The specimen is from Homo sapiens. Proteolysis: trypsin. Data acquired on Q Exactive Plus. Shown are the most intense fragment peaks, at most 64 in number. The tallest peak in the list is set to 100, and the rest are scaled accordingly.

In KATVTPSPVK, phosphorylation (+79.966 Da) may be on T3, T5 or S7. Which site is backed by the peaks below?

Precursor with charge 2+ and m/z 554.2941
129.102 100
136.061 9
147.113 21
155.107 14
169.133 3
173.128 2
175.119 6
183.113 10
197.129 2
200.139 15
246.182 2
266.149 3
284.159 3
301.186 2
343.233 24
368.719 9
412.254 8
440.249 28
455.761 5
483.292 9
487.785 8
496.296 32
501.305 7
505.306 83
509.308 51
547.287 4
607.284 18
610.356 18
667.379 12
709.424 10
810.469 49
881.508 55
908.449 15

The peptide is KATVTPS[Phospho]PVK; the site is S7. Localization to S7 is in line with b5 at 501.305 and y5 at 607.284; localization to T5 is not. A modification at S7 accounts for b3 at 301.186, b5 at 501.305 and y5 at 607.284, whereas one at T3 does not.

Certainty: secure
Marked peaks: 147.11 y1, 246.18 y2, 343.23 y3, 607.28 y5, 908.45 y8, 200.14 b2, 301.19 b3, 501.31 b5, 129.10 y1-H2O, 412.25 y4-H3PO4, 509.31 y5-H3PO4, 610.36 y6-H3PO4, 709.42 y7-H3PO4, 810.47 y8-H3PO4, 881.51 y9-H3PO4, 183.11 b2-NH3, 284.16 b3-NH3, 483.29 b5-H2O, 667.38 b7-H3PO4, 505.31 prec-H3PO4^2+, 169.13 int. PV-CO, 197.13 int. PV